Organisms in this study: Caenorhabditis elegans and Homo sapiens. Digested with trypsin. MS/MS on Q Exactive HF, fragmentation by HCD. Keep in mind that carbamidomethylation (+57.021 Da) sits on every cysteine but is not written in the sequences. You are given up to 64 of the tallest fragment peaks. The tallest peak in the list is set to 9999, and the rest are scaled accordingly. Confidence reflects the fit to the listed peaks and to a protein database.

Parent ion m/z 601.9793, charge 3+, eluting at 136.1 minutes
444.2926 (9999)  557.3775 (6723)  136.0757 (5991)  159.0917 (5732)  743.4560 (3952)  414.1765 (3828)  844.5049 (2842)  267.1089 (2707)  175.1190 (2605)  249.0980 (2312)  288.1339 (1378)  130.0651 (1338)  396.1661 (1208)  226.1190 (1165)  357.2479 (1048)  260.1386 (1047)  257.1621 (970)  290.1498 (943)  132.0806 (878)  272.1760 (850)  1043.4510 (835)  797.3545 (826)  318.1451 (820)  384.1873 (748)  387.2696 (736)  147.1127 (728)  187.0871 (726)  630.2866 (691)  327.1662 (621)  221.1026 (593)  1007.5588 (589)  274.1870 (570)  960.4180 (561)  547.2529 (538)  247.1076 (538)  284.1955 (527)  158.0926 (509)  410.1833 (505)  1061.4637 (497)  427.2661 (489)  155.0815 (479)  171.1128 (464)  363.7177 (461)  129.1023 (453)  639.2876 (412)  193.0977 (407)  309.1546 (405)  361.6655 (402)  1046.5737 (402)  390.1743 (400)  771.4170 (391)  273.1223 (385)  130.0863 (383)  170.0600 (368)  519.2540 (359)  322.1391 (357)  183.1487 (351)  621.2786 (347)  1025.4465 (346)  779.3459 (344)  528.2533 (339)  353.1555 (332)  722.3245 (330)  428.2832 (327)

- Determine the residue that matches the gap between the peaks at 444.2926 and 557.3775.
  A gap of 113.0849 fits leucine or isoleucine (L/I), residue mass 113.0841.

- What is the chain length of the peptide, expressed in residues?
  Length: 15 residues.

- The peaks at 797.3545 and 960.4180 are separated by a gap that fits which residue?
  They sit 163.0635 apart, and that matches tyrosine (Y) (residue mass 163.0633).

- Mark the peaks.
  175.1190 is y1 | 274.1870 is y2 | 387.2696 is y3 | 444.2926 is y4 | 557.3775 is y5 | 743.4560 is y6 | 844.5049 is y7 | 1007.5588 is y8 | 267.1089 is b2 | 414.1765 is b3 | 639.2876 is b5 | 797.3545 is b7 | 960.4180 is b8 | 1061.4637 is b9 | 158.0926 is y1-NH3 | 257.1621 is y2-NH3 | 427.2661 is y4-NH3 | 363.7177 is y6-NH3 2+ | 1046.5737 is y9-H2O | 249.0980 is b2-H2O | 396.1661 is b3-H2O | 621.2786 is b5-H2O | 722.3245 is b6-H2O | 361.6655 is b6-H2O 2+ | 779.3459 is b7-H2O | 390.1743 is b7-H2O 2+ | 1043.4510 is b9-H2O | 171.1128 is int IG | 226.1190 is int PQ | 260.1386 is int TW-CO | 284.1955 is int IGL | 288.1339 is int TW | 309.1546 is int PQT-H2O | 322.1391 is int TGY | 327.1662 is int PQT | 384.1873 is int PQTG | 547.2529 is int PQTGY | 136.0757 is imm. Y | 159.0917 is imm. W

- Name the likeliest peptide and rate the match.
  #1 EHFPQTGYTWIGLVR - 99%

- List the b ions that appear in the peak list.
  b2, b3, b5, b7, b8 and b9.

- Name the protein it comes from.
  C-type lectin domain-containing protein (clec-266, H2KZ07, Caenorhabditis elegans), residues 143 to 157.

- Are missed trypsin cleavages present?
  No missed sites.